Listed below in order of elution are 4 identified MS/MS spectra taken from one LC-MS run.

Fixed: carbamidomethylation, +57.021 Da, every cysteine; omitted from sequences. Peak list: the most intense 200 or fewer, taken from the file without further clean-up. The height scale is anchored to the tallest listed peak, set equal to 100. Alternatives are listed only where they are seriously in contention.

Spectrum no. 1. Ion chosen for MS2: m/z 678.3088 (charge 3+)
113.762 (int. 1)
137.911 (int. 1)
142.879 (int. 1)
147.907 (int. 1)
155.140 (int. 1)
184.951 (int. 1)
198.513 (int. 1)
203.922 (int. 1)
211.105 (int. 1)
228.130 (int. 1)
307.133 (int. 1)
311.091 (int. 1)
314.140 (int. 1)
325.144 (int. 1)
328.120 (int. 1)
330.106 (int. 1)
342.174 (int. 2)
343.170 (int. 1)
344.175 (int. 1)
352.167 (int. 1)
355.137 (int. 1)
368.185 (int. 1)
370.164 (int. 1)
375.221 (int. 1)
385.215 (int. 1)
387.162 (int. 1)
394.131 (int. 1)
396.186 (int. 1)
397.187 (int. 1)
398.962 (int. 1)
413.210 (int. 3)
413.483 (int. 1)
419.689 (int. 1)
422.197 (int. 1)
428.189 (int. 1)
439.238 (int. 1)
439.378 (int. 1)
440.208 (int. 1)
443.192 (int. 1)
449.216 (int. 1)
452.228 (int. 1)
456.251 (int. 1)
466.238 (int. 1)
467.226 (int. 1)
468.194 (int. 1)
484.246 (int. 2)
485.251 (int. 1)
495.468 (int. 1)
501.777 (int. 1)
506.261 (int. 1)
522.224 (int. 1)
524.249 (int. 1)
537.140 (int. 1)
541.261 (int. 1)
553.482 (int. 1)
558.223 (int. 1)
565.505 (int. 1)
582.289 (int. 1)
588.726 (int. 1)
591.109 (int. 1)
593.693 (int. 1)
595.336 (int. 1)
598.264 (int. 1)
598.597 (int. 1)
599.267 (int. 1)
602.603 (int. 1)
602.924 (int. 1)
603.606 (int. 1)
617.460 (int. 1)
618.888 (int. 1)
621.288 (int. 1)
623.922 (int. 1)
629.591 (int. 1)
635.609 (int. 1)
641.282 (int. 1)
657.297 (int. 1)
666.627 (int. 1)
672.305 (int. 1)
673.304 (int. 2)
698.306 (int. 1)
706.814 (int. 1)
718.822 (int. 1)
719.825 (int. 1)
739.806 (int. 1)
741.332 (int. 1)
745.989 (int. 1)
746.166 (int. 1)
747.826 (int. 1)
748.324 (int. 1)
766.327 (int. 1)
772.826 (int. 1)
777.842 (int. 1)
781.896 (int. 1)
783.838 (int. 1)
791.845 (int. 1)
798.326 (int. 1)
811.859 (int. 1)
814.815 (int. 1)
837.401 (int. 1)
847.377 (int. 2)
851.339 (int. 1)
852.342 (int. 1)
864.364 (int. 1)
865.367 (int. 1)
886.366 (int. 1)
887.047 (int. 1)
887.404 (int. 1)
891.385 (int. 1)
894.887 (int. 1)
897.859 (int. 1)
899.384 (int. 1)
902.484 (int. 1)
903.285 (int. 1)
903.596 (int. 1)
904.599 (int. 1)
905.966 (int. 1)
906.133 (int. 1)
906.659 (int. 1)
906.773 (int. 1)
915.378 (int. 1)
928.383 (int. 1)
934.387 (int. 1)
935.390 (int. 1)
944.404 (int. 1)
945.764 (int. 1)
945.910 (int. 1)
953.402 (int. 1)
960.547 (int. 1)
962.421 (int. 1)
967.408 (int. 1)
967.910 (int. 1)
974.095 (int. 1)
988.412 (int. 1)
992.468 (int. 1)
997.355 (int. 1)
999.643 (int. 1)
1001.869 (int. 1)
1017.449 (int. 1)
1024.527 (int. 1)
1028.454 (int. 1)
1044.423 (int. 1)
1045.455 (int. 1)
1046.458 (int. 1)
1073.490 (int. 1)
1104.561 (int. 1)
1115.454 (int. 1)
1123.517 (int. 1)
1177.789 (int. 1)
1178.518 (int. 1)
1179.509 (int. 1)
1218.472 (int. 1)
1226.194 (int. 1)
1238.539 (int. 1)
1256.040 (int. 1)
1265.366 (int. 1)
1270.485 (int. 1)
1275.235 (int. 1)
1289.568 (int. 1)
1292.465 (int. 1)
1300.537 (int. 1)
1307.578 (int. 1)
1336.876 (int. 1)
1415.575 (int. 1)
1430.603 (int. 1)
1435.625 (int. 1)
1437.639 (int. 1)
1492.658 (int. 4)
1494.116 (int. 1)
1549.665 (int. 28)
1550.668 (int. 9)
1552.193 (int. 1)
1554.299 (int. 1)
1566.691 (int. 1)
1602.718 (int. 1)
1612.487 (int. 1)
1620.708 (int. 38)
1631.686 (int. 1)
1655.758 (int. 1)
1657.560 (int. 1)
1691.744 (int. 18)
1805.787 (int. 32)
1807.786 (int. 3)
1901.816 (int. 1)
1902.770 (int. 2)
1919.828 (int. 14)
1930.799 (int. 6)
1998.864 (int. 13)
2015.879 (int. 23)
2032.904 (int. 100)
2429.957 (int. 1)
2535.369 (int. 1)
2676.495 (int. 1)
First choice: LNNAAGGGAEGEKNEDMLDK
Assignment confidence: 90%
Not ruled out: -
Ion assignments:
  211.105 b2-NH3+
  228.130 b2+
  325.144 b3-NH3+
  342.174 b3+
  375.221 y3+
  385.215 a4+
  396.186 b4-NH3+
  397.187 b4-NH3+ isotope
  413.210 b4+
  456.251 a5+
  466.238 b5-H2O+
  467.226 b5-NH3+
  484.246 b5+
  485.251 b5+ isotope
  506.261 y4+
  524.249 b6-NH3+
  602.603 y18+++
  621.288 y5+
  672.305 parent-H2O+++
  698.306 b15-NH3++
  706.814 b15++
  766.327 y15-H2O++
  864.364 y7+
  865.367 y7+ isotope
  894.887 y18-NH3++
  992.468 y8+
  1178.518 y10+
  1289.568 y11-H2O+
  1307.578 y11+
  1435.625 y13+
  1492.658 y14+
  1549.665 y15+
  1550.668 y15+ isotope
  1620.708 y16+
  1691.744 y17+
  1805.787 y18+
  1901.816 y19-H2O+
  1919.828 y19+
  2032.904 parent+

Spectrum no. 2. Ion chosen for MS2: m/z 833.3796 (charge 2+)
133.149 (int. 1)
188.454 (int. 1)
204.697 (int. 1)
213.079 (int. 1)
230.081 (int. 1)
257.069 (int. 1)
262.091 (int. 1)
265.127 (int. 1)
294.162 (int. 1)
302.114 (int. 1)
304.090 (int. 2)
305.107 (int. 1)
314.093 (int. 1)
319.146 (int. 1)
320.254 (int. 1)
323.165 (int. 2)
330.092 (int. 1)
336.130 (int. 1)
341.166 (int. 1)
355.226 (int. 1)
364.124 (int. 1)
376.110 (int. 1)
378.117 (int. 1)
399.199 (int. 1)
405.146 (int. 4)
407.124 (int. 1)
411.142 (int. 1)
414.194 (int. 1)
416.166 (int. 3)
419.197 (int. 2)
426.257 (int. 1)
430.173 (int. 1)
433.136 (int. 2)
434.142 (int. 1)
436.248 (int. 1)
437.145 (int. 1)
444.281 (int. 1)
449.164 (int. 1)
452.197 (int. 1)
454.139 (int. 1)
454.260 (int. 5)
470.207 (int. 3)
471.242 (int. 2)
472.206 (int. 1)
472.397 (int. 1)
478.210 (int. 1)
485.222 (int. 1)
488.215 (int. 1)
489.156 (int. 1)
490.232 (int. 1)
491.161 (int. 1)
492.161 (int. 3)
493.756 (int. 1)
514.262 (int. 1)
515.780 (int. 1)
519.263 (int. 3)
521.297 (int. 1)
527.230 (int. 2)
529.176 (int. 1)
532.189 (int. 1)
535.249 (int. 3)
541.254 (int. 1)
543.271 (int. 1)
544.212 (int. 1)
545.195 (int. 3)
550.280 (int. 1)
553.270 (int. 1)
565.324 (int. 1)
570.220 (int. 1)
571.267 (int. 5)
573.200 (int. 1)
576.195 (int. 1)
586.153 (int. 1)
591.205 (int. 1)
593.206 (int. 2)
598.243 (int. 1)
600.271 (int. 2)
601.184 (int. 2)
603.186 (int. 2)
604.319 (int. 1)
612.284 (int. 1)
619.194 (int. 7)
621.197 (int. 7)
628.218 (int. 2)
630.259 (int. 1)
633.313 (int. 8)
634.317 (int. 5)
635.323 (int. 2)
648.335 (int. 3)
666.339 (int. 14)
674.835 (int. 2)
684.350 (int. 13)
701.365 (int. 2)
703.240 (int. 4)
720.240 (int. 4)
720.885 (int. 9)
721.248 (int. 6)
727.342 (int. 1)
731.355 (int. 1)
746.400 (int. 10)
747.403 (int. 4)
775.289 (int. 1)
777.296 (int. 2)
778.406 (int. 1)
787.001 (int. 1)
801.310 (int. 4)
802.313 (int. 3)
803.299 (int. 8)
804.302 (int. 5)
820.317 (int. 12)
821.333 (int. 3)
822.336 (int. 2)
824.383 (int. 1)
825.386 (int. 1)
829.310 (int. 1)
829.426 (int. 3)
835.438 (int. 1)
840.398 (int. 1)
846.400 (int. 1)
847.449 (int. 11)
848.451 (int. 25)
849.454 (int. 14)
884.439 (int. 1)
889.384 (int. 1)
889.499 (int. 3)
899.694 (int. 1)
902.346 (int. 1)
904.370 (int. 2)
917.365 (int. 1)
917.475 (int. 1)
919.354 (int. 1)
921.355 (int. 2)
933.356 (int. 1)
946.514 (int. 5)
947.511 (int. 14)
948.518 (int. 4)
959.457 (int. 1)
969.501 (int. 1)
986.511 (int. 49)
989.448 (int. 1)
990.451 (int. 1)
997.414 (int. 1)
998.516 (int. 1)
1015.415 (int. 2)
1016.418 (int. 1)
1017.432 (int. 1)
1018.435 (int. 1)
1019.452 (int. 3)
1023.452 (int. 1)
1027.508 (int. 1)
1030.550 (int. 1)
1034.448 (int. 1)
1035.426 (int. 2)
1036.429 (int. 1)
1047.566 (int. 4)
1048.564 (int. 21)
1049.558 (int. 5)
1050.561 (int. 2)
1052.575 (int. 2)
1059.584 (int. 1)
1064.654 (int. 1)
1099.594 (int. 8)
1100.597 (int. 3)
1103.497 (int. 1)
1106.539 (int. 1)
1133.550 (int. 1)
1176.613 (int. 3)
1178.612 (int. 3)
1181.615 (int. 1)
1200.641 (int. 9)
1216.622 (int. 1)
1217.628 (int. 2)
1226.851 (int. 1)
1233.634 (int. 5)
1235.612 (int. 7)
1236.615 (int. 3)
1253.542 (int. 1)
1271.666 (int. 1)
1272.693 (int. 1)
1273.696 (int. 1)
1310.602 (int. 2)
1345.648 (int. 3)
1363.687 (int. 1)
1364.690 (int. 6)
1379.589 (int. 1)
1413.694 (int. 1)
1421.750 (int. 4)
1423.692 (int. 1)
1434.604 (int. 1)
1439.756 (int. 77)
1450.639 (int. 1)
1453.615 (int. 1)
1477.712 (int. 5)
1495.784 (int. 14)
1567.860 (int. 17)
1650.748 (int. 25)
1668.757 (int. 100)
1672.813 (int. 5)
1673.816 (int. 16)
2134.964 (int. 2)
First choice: GDMEGETVTINTEAAK
Assignment confidence: 90%
Not ruled out: -
Ion assignments:
  304.090 b3+
  433.136 b4+
  434.142 b4+ isotope
  515.780 y10-NH3++
  591.205 a6+
  601.184 b6-H2O+
  619.194 b6+
  633.313 y6+
  634.317 y6+ isotope
  635.323 y6+ 2nd isotope
  720.240 b7+
  746.400 y7+
  747.403 y7+ isotope
  801.310 b8-H2O+
  802.313 b8-H2O+ isotope
  824.383 parent-H2O++
  829.426 y8-H2O+
  847.449 y8+
  902.346 b9-H2O+
  946.514 y9+
  1015.415 b10-H2O+
  1016.418 b10-H2O+ isotope
  1030.550 y10-NH3+
  1047.566 y10+
  1176.613 y11+
  1216.622 y12-NH3+
  1233.634 y12+
  1345.648 y13-NH3+

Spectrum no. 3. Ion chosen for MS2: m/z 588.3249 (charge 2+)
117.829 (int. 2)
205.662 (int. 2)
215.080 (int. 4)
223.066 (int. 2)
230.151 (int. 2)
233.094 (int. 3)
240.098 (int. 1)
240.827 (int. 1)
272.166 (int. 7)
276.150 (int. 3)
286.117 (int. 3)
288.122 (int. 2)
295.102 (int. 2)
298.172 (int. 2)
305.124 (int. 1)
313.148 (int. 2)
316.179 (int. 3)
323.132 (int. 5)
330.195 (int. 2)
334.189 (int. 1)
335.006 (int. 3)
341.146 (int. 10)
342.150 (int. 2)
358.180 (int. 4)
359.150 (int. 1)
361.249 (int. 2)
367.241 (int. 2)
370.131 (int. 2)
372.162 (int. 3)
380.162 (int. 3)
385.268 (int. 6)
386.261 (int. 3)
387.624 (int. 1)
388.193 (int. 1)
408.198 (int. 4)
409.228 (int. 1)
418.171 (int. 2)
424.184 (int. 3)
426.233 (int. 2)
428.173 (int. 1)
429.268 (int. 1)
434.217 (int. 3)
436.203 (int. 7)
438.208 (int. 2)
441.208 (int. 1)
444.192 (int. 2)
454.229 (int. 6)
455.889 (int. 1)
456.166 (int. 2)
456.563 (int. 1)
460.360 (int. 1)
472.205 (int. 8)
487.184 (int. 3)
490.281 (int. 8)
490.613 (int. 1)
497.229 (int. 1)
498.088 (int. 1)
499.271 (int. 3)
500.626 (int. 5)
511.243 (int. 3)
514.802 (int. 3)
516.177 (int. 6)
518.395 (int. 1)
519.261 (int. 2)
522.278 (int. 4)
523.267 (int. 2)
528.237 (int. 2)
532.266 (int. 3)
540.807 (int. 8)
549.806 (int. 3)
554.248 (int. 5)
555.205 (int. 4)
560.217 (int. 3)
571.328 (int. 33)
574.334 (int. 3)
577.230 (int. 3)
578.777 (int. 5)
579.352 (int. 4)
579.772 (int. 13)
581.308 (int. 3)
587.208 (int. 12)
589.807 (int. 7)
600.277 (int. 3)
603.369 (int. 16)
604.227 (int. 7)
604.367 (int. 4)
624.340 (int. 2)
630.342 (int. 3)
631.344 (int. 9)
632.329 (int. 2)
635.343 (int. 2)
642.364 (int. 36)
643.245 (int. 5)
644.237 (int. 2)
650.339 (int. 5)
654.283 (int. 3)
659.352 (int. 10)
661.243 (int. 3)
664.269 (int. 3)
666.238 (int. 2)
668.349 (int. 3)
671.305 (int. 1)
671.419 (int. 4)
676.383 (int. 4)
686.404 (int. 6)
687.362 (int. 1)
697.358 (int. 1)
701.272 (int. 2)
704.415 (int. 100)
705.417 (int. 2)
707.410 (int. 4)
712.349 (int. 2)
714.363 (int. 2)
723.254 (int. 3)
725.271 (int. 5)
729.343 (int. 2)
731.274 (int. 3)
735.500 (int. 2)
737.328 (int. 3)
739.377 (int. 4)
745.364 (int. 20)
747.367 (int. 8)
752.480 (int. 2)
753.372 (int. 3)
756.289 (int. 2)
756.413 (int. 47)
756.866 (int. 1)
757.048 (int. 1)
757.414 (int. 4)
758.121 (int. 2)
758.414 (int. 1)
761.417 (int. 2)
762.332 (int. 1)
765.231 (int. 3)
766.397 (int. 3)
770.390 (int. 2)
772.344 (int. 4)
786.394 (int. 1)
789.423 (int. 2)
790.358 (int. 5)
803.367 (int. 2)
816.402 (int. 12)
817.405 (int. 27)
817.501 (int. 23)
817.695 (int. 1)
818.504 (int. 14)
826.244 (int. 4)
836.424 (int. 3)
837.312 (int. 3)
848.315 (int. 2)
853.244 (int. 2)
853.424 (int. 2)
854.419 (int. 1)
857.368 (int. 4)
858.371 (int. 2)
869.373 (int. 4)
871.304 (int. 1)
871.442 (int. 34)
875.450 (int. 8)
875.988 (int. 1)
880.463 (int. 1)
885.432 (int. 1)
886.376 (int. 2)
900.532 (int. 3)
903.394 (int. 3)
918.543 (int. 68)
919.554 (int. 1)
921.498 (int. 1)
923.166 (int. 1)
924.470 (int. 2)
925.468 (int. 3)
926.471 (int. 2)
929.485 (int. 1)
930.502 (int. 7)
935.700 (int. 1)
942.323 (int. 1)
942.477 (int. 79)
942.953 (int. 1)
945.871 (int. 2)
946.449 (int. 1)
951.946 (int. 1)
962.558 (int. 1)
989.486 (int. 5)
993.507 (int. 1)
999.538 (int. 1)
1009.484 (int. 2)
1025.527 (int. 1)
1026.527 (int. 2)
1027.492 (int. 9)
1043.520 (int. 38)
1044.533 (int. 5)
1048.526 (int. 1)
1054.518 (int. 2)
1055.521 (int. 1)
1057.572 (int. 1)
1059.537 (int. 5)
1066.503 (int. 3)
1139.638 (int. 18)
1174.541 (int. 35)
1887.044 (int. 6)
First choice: EQTITLETLK
Assignment confidence: 99%
Not ruled out: -
Ion assignments:
  240.098 b2-H2O+
  341.146 b3-H2O+
  342.150 b3-H2O+ isotope
  359.150 b3+
  361.249 y3+
  429.268 int TITL
  454.229 b4-H2O+
  490.281 y4+
  514.802 y9-H2O++
  603.369 y5+
  604.367 y5+ isotope
  668.349 b6-H2O+
  686.404 y6-H2O+
  704.415 y6+
  705.417 y6+ isotope
  817.501 y7+
  818.504 y7+ isotope
  900.532 y8-H2O+
  918.543 y8+
  919.554 y8+ isotope

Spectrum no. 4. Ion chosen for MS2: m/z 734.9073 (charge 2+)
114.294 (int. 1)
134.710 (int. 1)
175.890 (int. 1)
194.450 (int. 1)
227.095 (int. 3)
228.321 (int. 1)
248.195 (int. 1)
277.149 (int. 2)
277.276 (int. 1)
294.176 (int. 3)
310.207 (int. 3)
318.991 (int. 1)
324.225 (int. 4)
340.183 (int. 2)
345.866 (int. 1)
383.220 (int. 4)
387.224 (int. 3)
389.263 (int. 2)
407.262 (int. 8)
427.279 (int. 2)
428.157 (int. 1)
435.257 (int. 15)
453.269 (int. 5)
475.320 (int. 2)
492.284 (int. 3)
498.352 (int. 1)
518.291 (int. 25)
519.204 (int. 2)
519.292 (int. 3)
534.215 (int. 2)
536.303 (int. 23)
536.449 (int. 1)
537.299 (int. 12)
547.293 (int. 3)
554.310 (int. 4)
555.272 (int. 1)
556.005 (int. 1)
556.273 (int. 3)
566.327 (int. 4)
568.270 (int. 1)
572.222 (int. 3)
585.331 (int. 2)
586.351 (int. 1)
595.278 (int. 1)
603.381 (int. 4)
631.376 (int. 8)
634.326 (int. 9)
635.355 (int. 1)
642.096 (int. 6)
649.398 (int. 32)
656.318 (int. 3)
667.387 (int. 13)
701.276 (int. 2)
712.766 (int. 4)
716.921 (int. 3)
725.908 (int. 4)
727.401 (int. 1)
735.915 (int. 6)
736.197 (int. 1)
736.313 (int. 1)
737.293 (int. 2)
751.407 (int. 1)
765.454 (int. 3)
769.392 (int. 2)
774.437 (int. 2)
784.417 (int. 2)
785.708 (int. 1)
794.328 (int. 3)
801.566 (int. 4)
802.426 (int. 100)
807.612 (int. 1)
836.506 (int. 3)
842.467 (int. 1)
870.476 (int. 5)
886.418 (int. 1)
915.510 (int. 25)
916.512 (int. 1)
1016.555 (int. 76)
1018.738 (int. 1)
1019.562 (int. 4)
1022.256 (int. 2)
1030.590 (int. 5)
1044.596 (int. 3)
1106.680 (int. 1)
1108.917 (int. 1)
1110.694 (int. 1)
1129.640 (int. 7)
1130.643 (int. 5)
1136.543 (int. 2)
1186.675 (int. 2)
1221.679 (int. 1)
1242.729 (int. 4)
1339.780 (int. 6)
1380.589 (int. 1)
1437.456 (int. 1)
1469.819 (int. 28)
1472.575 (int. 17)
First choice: EPLITLPASADLTK
Assignment confidence: 90%
Not ruled out: -
Ion assignments:
  324.225 int PLI
  340.183 b3+
  435.257 b4-H2O+
  453.269 b4+
  536.303 b5-H2O+
  554.310 b5+
  555.272 int PASADL
  725.908 parent-H2O++
  784.417 y8-H2O+
  802.426 y8+
  915.510 y9+
  916.512 y9+ isotope
  1016.555 y10+
  1129.640 y11+
  1130.643 y11+ isotope
  1221.679 b12+
  1242.729 y12+
  1339.780 y13+

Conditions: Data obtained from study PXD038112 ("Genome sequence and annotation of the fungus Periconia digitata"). The sample comes from Periconia digitata. Experimental condition: strain: Y3 (CNCM I-4278); material: mycelium. The protease here was trypsin. Source instrument: timsTOF Pro.